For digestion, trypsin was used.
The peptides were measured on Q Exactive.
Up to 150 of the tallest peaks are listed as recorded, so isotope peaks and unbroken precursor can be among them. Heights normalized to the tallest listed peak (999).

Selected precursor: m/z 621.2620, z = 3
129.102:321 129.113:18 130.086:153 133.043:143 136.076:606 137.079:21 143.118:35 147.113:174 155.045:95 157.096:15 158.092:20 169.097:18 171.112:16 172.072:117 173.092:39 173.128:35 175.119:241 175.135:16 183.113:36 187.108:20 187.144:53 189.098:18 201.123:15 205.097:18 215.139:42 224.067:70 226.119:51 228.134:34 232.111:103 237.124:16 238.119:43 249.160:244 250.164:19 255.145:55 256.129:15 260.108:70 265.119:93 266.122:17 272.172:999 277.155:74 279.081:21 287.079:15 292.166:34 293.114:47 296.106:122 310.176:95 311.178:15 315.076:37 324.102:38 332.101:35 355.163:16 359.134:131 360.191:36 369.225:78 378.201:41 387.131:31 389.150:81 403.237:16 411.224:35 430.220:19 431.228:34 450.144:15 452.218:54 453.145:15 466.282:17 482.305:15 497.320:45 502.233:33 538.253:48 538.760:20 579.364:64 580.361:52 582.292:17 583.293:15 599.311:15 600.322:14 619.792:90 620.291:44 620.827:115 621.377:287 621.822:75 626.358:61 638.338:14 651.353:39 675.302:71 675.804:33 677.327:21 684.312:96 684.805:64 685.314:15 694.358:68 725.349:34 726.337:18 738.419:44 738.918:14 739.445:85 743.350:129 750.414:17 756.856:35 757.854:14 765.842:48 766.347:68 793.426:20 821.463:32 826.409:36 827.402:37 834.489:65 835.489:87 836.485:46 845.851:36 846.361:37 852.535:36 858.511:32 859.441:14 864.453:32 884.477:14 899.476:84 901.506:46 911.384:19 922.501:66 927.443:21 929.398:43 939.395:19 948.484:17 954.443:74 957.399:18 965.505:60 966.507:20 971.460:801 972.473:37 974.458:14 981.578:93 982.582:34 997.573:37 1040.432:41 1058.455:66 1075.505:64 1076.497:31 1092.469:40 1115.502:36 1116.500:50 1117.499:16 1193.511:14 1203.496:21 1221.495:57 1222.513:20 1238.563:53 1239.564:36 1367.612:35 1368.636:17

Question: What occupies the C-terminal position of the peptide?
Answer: The residue is lysine (K).

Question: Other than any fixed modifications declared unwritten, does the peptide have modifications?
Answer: Yep: carbamidomethylation on C3.

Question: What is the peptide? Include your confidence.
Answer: GNC(cam)YEYTDREYTYK
Probability: 99%

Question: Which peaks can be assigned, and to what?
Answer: {"147.113": "y(1)", "310.176": "y(2)", "411.224": "y(3)", "430.220": "y(6) 2+", "974.458": "y(7)", "1075.505": "y(8)", "538.253": "y(8) 2+", "1238.563": "y(9)", "1367.612": "y(10)", "684.312": "y(10) 2+", "765.842": "y(11) 2+", "845.851": "y(12) 2+", "172.072": "b(2)", "332.101": "b(3)", "129.102": "y(1)-H2O", "130.086": "y(1)-NH3", "292.166": "y(2)-H2O", "675.302": "y(10)-H2O 2+", "155.045": "b(2)-NH3", "315.076": "b(3)-NH3", "453.145": "int. C(cam)YE", "129.113": "Imm-R", "133.043": "Imm-C(cam)", "136.076": "Imm-Y", "137.079": "Imm-Y isotope", "311.178": "y(2) isotope", "675.804": "y(10)-H2O 2+ isotope", "766.347": "y(11) 2+ isotope", "1239.564": "y(9) isotope"}

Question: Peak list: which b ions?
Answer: b2 and b3.

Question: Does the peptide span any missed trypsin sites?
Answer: It contains 1, located after R9.